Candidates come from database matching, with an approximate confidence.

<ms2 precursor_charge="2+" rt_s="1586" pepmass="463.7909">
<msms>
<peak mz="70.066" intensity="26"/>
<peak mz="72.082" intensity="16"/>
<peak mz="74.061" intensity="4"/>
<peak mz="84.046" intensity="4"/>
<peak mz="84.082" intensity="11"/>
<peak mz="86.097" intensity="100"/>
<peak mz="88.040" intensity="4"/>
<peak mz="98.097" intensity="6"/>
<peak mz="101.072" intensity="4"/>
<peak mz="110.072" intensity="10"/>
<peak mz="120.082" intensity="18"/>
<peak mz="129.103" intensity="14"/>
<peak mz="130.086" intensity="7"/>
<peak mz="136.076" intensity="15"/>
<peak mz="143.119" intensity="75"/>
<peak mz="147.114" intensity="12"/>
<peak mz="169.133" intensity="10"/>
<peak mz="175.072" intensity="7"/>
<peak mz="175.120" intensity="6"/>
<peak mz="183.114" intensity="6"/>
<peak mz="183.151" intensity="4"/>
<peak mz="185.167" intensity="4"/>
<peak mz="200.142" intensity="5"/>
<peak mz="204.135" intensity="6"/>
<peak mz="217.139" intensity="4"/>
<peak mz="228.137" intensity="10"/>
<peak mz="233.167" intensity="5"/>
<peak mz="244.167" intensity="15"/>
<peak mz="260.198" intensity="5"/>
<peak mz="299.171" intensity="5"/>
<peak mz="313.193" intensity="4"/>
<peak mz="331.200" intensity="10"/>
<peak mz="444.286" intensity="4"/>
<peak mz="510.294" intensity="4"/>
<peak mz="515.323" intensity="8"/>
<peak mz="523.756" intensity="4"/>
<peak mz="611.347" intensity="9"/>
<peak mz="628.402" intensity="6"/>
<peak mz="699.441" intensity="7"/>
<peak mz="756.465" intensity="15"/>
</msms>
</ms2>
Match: [+57.0215]-LGALALSPK (fairly high)
Modifications: carbamidomethylation on the N-terminus | Monoisotopic mass: 925.5597 Da | Matched intensity: 68% | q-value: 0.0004 | Protein's organism: Homo sapiens | Residues whose order the peaks leave open: none
What each peak is: immonium P (70.066), immonium K-NH3 (84.082), immonium L/I (86.097), y1-H2O (129.103), y1-NH3 (130.086), a1 (143.119), y1 (147.114), a2 (200.142), b2 (228.137), y2 (244.167), b3 (299.171), y3-H2O (313.193), y3 (331.200), y4 (444.286), y5 (515.323), y6 (628.402), y7 (699.441), y8 (756.465)

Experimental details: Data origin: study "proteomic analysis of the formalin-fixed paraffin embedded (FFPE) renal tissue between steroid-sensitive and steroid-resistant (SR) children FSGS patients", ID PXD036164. Origin (species): Homo sapiens. Sample details: material: kidney biopsy, formalin-fixed paraffin-embedded; clinical group: focal segmental glomerulosclerosis (children). The protein sample was treated with trypsin for digestion. Data were collected with HCD fragmentation on Q Exactive HF.